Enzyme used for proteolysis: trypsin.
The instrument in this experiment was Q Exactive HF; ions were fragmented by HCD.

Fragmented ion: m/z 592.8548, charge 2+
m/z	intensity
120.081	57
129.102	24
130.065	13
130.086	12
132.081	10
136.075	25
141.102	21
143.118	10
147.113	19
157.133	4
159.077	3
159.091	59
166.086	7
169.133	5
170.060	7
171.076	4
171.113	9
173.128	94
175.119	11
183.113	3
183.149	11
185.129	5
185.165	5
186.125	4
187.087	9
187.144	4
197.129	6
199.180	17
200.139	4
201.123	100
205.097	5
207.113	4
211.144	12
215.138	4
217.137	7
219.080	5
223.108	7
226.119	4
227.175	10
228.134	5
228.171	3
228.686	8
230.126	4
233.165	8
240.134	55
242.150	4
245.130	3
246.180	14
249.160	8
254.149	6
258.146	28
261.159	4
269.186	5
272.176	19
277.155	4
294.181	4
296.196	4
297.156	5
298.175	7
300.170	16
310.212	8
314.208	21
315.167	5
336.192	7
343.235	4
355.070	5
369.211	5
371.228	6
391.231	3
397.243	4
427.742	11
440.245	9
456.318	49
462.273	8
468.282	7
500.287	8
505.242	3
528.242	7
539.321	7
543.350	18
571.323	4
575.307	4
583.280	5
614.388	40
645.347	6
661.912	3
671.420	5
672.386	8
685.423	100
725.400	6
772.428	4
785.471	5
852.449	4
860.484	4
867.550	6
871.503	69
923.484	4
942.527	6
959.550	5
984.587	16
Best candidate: SLLWAASPLVK
Match confidence: 99%
Modifications: none
Chemical formula: C57H93N13O14
Monoisotopic mass: 1183.6965 Da
Error: -1.2 ppm
Intensity explained: 59%
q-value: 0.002
Stretches of unproven order: S1-L2, P8-L9
Fragment ions:
147.113,y1
246.180,y2
456.318,y4
543.350,y5
272.176,y5++
614.388,y6
685.423,y7
871.503,y8
984.587,y9
201.123,b2
314.208,b3
500.287,b4
571.323,b5
129.102,y1-H2O
130.086,y1-NH3
228.171,y2-H2O
427.742,y8-NH3++
183.113,b2-H2O
296.196,b3-H2O
173.128,a2
159.077,internal AS
183.149,internal PL-CO
199.180,internal LL-CO
211.144,internal PL
227.175,internal LL
298.175,internal SPL
300.170,internal LW
310.212,internal PLV
369.211,internal ASPL
397.243,internal SPLV
159.091,Imm-W